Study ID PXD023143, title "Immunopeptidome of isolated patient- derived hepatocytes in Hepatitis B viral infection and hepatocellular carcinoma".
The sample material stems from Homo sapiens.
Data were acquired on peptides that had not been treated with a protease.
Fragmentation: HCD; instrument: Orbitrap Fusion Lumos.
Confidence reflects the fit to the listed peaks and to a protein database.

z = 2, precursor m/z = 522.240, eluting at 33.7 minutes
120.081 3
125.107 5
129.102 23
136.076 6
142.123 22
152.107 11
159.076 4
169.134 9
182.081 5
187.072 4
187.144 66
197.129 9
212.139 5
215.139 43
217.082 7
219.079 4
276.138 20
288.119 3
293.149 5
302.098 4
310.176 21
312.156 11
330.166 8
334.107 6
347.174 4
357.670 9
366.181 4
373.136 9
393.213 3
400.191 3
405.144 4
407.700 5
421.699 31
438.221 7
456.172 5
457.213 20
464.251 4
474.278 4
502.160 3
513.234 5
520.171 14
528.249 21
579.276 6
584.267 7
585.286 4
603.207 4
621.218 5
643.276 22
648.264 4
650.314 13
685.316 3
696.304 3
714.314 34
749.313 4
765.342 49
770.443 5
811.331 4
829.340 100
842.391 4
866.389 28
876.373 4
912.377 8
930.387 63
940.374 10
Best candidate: LTDADAM[+15.9949]KY (near certain)
Modifications: oxidation on M7 | Elemental formula: C44H70N10O17S | Calculated mass: 1042.4641 Da | Share of listed intensity explained: 75% | Backbone bonds with an ion: 8 of 8 | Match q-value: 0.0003 | Protein match: ATP synthase F(1) complex subunit alpha, mitochondrial (ATP5F1A, P25705) | Precursor neutral mass: 1042.465 Da | Stretches of unproven order: none
Assigned peaks:
| m/z | ion |
|---|---|
| 136.076 | imm(Y) |
| 159.076 | int(DA-CO) |
| 182.081 | y1 |
| 187.072 | int(DA) |
| 187.144 | a2 |
| 197.129 | b2-H2O |
| 215.139 | b2 |
| 217.082 | int(TD) |
| 219.079 | int(AM[+15.9949]) |
| 276.138 | int(M[+15.9949]K) |
| 288.119 | int(TDA) |
| 293.149 | y2-NH3 |
| 302.098 | int(DAD) |
| 310.176 | y2 |
| 312.156 | b3-H2O |
| 330.166 | b3 |
| 334.107 | int(DAM[+15.9949]) |
| 347.174 | int(AM[+15.9949]K) |
| 373.136 | int(DADA) |
| 393.213 | y3-CH4SO |
| 405.144 | int(ADAM[+15.9949]) |
| 457.213 | y3 |
| 464.251 | y4-CH4SO |
| 513.234 | prec-H2O++ |
| 528.249 | y4 |
| 579.276 | y5-CH4SO |
| 643.276 | y5 |
| 650.314 | y6-CH4SO |
| 696.304 | y6-H2O |
| 714.314 | y6 |
| 765.342 | y7-CH4SO |
| 811.331 | y7-H2O |
| 829.340 | y7 |
| 866.389 | y8-CH4SO |
| 912.377 | y8-H2O |
| 930.387 | y8 |